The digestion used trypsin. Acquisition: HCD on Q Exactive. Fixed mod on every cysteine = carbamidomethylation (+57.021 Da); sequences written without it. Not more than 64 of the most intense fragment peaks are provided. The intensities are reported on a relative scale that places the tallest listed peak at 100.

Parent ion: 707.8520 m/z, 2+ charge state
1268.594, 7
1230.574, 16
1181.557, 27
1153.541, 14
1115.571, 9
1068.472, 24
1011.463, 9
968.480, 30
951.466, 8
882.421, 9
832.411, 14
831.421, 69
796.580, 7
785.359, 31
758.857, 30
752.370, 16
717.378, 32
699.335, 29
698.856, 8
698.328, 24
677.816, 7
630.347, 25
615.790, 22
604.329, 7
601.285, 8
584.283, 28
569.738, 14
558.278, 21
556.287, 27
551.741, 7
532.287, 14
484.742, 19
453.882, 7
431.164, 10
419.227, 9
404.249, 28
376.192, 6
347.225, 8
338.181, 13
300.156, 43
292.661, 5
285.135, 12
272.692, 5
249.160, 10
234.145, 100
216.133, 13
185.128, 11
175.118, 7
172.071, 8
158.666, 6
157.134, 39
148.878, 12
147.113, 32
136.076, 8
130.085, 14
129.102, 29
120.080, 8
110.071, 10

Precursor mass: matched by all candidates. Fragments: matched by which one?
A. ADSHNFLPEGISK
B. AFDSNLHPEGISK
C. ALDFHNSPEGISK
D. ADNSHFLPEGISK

ALDFHNSPEGISK, candidate C. The matched b and y ions number 11 for A, 11 for B, 22 for C and 11 for D.

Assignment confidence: 99%
Fragment annotation:
mz,ion
110.07,H immonium
120.08,F immonium
129.10,y1-H2O
130.09,y1-NH3
147.11,y1
157.13,a2
185.13,b2
216.13,y2-H2O
234.15,y2
285.14,int. FH
300.16,b3
347.23,y3
404.25,y4
484.74,y9(2+)
556.29,a5
558.28,y10(2+)
584.28,b5
615.79,y11(2+)
630.35,y6
698.33,b6
699.34,parent-NH3(2+)
717.38,y7
785.36,b7
831.42,y8
882.42,b8
968.48,y9
1011.46,b9
1068.47,b10
1181.56,b11
1230.57,y11
1268.59,b12